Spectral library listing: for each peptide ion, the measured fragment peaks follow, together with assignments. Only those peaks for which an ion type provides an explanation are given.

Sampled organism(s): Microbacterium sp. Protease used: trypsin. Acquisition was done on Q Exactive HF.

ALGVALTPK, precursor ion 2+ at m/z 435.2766
(70.066,20) imm P,(72.081,119) imm V,(84.081,16) imm K-NH3,(86.097,646) imm L/I
(129.103,146) y(1)-H2O,(147.113,37) y(1),(157.098,39) internal GV,(157.134,1000) a(2)
(171.113,18) internal LG,(185.128,264) b(2),(226.155,53) y(2)-H2O,(228.134,64) internal GVA
(242.150,101) b(3),(244.166,368) y(2),(286.178,16) internal ALT,(313.224,45) a(4)
(341.219,34) b(4),(345.215,96) y(3),(440.287,11) y(4)-H2O,(511.324,11) y(5)-H2O
(529.334,102) y(5),(628.403,31) y(6),(667.412,35) y(7)-H2O,(685.424,236) y(7)
ID confidence: confident, 99%

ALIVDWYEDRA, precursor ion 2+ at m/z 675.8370
(136.076,167) imm Y,(157.134,829) a(2),(159.092,130) imm W,(185.128,1000) b(2)
(185.164,328) internal IV-CO,(213.159,58) internal IV,(246.156,260) y(2),(298.213,479) b(3)
(328.186,62) internal IVD,(361.182,117) y(3),(490.223,44) y(4),(653.288,288) y(5)
(839.365,771) y(6),(954.395,906) y(7),(1053.460,821) y(8),(1166.558,305) y(9)
ID confidence: confident, 99%

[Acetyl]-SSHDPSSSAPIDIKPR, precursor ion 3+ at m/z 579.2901
(157.097,61) internal PS-CO,(175.119,282) y(1),(183.149,584) internal PI-CO,(185.092,58) internal PS
(211.144,178) internal PI,(253.092,145) internal HD,(272.172,260) y(2),(340.125,53) internal SHD
(354.141,155) b(3),(400.265,267) y(3),(419.764,38) y(7)++,(469.167,854) b(4)
(513.352,486) y(4),(566.215,44) b(5),(628.378,912) y(5),(635.246,38) b(6)-H2O
(653.250,113) b(6),(722.280,139) b(7)-H2O,(740.288,39) b(7),(741.462,312) y(6)
(809.303,423) b(8)-H2O,(827.315,145) b(8),(838.515,1000) y(7),(880.344,316) b(9)-H2O
(898.353,211) b(9),(909.541,46) y(8)
ID confidence: confident, 99%

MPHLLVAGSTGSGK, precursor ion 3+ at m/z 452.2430
(101.071,79) internal AG-CO,(104.053,877) imm M,(110.071,588) imm H,(129.065,90) internal AG
(129.103,523) y(1)-H2O,(143.118,149) internal VA-CO,(145.060,85) internal GS,(147.113,273) y(1)
(171.113,150) internal VA,(186.124,100) y(2)-H2O,(204.134,498) y(2),(235.119,889) internal PH
(251.149,477) internal HL,(291.167,299) y(3),(348.147,135) b(3)-H2O,(348.187,799) y(4)
(364.237,105) internal HLL,(366.160,268) b(3),(449.237,448) y(5),(461.287,295) internal PHLL
(463.305,111) internal HLLV,(479.242,398) b(4),(536.269,464) y(6),(560.358,281) internal PHLLV
(575.281,262) y(7)-H2O,(592.328,659) b(5),(593.289,1000) y(7),(631.394,89) internal PHLLVA
(646.323,103) y(8)-H2O,(664.327,585) y(8),(691.398,122) b(6)
ID confidence: confident, 99%